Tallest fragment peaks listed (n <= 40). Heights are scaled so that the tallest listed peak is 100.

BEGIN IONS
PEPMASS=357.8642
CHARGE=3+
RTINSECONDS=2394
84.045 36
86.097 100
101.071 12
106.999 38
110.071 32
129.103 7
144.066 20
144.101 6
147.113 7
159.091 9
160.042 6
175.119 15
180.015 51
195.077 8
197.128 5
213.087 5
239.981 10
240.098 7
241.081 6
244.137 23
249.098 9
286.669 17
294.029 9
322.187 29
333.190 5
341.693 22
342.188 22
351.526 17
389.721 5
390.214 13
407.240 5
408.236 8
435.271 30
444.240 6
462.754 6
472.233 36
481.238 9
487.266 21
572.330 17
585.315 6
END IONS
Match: QEIQHLFR isolated at M+1
Certainty: 90%
Modified residues: none
Elemental formula: C48H75N15O13
Calculated monoisotopic mass: 1069.5669 Da
Observed mass: 1070.571 Da (M+1 peak)
Stretches of unproven order: Q1-E2, I3-Q4
Fragment annotation: [(86.097, "imm. L/I"), (84.045, "imm. E-H2O"), (110.071, "imm. H"), (435.271, "y3"), (322.187, "y2"), (342.188, "y5-NH3++"), (286.669, "y4++"), (572.330, "y4"), (351.526, "precursor-H2O+++"), (175.119, "y1"), (101.071, "a1"), (481.238, "b4-H2O"), (240.098, "b2-H2O"), (462.754, "y7-H2O++"), (241.081, "b2-NH3"), (407.240, "y6++")]

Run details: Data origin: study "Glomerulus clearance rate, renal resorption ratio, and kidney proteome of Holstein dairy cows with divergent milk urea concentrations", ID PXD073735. Sample: Bos taurus. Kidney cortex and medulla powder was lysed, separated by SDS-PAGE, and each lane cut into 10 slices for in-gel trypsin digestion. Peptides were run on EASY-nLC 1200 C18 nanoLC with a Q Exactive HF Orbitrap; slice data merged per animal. Sample conditions: strain: German Holstein; material: kidney cortex and medulla; medium: total mixed ration, 15% crude protein. Protease: trypsin. Mass spectrometer used: Q Exactive HF.